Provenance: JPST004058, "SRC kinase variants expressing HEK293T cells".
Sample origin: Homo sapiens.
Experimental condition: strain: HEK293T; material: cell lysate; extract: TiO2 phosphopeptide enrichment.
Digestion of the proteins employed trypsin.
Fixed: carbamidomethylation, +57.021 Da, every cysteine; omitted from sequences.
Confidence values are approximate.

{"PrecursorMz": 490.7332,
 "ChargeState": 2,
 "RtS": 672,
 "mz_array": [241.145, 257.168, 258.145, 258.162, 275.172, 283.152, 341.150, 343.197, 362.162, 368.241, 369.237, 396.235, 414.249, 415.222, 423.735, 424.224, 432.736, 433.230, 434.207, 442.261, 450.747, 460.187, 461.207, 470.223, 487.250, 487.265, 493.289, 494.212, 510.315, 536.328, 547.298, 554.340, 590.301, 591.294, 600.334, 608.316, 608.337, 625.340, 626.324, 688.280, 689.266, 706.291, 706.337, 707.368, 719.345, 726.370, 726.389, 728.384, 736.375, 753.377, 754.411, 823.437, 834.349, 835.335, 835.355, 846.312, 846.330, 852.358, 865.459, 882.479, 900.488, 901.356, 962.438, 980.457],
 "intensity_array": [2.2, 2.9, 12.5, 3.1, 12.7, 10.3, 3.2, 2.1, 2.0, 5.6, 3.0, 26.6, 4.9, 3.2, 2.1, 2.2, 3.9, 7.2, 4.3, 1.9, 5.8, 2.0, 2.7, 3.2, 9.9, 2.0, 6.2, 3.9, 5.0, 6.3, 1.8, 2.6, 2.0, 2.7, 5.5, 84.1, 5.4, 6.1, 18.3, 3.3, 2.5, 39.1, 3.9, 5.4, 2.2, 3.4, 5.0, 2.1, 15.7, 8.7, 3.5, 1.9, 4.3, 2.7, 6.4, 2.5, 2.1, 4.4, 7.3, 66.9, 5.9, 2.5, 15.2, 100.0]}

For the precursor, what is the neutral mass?
The calculation (m/z − 1.00728) × 2 returns 979.452 Da.

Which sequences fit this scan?
1. RGS[+79.9663]LPDQK - 0.99

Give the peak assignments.
y2 275.172; y4 487.250; y5 600.334; b4 494.212; b6 706.291; b7 834.349; y2-NH3 258.145; y4-NH3 470.223; y7-H3PO4 726.370; b3-H3PO4 283.152; b4-H3PO4 396.235; b5-H3PO4 493.289; b6-H3PO4 608.316; b6-H2O 688.280; b6-NH3 689.266; b7-H3PO4 736.375; prec 980.457

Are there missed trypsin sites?
1, namely after R1.